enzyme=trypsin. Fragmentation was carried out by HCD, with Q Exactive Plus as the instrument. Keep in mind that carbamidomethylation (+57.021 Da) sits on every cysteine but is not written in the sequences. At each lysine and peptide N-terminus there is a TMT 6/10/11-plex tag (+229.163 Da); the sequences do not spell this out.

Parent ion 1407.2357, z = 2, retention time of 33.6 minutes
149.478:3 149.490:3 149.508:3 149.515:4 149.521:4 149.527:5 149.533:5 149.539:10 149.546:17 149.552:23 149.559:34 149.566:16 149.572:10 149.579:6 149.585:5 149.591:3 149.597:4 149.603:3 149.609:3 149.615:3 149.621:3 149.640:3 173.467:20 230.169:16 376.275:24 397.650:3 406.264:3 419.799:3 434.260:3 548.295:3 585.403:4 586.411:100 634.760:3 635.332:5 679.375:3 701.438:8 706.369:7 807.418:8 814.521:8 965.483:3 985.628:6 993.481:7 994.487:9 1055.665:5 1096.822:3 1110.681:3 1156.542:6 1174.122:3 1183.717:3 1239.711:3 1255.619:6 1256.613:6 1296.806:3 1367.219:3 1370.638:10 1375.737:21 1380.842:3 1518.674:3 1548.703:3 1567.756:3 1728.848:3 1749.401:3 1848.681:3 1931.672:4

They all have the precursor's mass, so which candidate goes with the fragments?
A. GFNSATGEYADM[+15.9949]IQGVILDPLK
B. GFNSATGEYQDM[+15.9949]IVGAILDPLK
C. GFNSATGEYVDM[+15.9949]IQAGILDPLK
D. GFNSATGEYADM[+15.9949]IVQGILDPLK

Candidate C. Count the b and y ions that match: 11 for A, 12 for B, 15 for C and 11 for D.

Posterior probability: 0.99
Fragment annotation: [(376.275, "y_1"), (586.411, "y_3"), (701.438, "y_4"), (814.521, "y_5"), (1055.665, "y_8"), (1183.717, "y_9"), (1296.806, "y_10"), (434.260, "b_2"), (635.332, "b_4"), (706.369, "b_5"), (807.418, "b_6"), (993.481, "b_8"), (1156.542, "b_9"), (1255.619, "b_10"), (1370.638, "b_11"), (406.264, "a_2"), (965.483, "a_8"), (230.169, "whole tag"), (1256.613, "b_10 13C")]